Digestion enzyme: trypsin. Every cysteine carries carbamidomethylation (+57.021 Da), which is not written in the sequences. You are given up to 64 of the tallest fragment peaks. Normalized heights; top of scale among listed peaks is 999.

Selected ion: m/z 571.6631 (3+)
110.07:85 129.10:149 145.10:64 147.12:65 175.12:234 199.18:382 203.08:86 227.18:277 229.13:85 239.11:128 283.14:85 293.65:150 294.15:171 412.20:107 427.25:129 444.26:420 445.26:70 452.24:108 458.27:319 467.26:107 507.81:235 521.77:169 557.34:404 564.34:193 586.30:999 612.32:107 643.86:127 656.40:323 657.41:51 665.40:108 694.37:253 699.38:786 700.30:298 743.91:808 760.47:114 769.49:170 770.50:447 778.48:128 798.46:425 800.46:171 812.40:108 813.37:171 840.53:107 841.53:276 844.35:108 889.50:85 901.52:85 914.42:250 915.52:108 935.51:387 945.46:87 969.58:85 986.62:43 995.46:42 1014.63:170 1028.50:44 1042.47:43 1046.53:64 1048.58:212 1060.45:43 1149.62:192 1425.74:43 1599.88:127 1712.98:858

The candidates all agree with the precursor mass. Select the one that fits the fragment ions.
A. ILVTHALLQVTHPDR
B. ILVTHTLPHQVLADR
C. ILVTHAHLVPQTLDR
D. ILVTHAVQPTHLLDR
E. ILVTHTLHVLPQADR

E
Matching b and y ions: 9 for A, 13 for B, 9 for C, 9 for D and 20 for E.

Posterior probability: 99%
Peak assignments:
175.12,y1 +R
586.30,y5
293.65,y5 2+
699.38,y6 +L
798.46,y7 +V
935.51,y8 +H
1048.58,y9 +L
1149.62,y10 +T
643.86,y11 2+ +H
694.37,y12 2+ +T
743.91,y13 2+ +V
1599.88,y14 +L
800.46,y14 2+
227.18,b2 +IL
564.34,b5 +VTH
665.40,b6 +T
778.48,b7 +L
458.27,b8 2+ +H
1014.63,b9 +V
507.81,b9 2+
760.47,b7-H2O
199.18,a2
1712.98,precursor
239.11,int. TH
110.07,imm(H)